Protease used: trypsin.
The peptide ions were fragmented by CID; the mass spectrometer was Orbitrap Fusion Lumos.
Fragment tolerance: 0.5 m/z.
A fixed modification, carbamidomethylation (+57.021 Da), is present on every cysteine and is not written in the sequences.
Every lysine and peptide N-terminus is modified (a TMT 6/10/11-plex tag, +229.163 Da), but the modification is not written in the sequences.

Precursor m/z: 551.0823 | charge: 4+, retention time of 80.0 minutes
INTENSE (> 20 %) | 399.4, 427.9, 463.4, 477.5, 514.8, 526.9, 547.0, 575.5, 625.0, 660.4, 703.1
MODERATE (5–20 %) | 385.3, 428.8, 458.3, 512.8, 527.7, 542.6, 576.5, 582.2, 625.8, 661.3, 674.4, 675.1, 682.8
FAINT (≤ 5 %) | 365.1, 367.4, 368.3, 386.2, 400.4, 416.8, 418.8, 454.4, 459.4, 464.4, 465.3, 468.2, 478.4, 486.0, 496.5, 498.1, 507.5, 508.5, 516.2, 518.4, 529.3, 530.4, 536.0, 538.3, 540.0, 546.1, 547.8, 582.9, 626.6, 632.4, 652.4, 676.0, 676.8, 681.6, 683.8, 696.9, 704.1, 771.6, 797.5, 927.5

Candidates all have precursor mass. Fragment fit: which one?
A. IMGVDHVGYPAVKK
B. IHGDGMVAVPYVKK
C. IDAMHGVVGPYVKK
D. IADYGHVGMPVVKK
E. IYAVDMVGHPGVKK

C, IDAMHGVVGPYVKK. Match counts for b and y ions: 6 for A, 8 for B, 20 for C, 4 for D and 4 for E.

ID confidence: very strong
Peak labels: 575.5 = y(6)^2, 625.0 = y(7)^2, 674.4 = y(8)^2, 703.1 = y(9)^2, 771.6 = y(10)^2, 514.8 = y(10)^3, 582.2 = y(12)^3, 458.3 = b(2), 529.3 = b(3), 660.4 = b(4), 797.5 = b(5), 399.4 = b(5)^2, 427.9 = b(6)^2, 477.5 = b(7)^2, 526.9 = b(8)^2, 459.4 = b(2) M+1, 661.3 = b(4) M+1